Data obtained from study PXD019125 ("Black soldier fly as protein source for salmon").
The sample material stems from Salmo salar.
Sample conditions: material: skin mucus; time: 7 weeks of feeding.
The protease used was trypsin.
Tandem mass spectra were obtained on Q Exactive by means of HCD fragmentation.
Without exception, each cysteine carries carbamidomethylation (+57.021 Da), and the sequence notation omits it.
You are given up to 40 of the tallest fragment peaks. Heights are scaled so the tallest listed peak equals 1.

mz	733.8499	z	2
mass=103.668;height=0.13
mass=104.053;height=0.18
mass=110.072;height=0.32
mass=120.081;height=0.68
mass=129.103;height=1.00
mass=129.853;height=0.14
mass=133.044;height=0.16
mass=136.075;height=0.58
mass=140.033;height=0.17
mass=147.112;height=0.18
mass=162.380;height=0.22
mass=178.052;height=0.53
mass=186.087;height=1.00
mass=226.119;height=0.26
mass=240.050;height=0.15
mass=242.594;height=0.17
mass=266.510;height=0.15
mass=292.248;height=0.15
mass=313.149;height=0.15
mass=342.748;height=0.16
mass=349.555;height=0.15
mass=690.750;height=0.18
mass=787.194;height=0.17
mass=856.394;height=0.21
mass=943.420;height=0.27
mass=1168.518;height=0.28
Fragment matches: y1-18 (129.103) | b2 (186.087) | Imm-F (120.081) | y10 (1168.518) | y8 (943.420) | y7 (856.394) | y1 (147.112) | Imm-C(cam) (133.044) | internal PQS (313.149)
Candidate: ANIPQSFTVDCSK
Probability correct: 0.90
PTMs: only the fixed ones; Elemental formula: C62H99N17O22S; Calculated monoisotopic mass: 1465.6871 Da; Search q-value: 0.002; Source protein: Filamin-B isoform X1 (flnba, A0ABM3DS75); Residues: 1437-1449; Protein's organism: Salmo salar